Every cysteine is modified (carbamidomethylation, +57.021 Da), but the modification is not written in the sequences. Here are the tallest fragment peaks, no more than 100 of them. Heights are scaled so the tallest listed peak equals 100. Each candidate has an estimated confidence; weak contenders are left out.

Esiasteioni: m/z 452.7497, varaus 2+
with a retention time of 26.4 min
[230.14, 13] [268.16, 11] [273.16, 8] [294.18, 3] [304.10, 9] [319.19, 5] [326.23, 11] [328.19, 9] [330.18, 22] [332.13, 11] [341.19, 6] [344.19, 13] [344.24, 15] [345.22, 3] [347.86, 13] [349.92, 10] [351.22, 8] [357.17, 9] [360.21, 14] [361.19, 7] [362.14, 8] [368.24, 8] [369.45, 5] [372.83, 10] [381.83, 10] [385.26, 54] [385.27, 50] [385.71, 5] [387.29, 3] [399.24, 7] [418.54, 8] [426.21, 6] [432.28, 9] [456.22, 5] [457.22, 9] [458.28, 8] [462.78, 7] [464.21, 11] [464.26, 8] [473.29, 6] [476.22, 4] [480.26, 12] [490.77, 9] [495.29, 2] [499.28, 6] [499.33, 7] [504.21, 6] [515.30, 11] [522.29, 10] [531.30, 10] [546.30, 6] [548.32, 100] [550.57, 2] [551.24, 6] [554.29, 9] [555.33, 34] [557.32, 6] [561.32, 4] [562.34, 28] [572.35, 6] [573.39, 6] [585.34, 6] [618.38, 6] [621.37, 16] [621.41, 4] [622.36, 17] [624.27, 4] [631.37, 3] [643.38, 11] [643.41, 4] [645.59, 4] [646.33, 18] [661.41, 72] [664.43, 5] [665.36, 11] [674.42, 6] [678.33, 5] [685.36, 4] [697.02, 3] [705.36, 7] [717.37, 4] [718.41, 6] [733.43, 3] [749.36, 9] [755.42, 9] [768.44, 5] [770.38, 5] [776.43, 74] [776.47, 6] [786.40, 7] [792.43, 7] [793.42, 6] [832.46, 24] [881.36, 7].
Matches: {"GADLYPIR": "confident, 98%"}
Chemical formula: C41H65N11O12; Monoisotopic mass: 903.4814 Da; Share of listed intensity explained: 28%; Bond coverage: 4 of 7; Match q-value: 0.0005; Source protein: DUF2849 domain-containing protein (BruAb1_0176, Q57FJ7); Position in protein: 69-76; Stretches of unproven order: G1-A2, P6-R8
Assigned peaks:
| m/z | ion |
|---|---|
| 357.17 | b4 |
| 385.26 | y3 |
| 548.32 | y4 |
| 661.41 | y5 |
| 776.43 | y6 |

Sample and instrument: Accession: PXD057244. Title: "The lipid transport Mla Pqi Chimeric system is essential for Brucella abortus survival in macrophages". Biological source: Brucella abortus. Recorded for this sample: material: cell lysate; extract: Strep-tag affinity pull-down of MpcA (MagStrep XT beads). Cleavage enzyme: trypsin. Instrument: timsTOF Pro.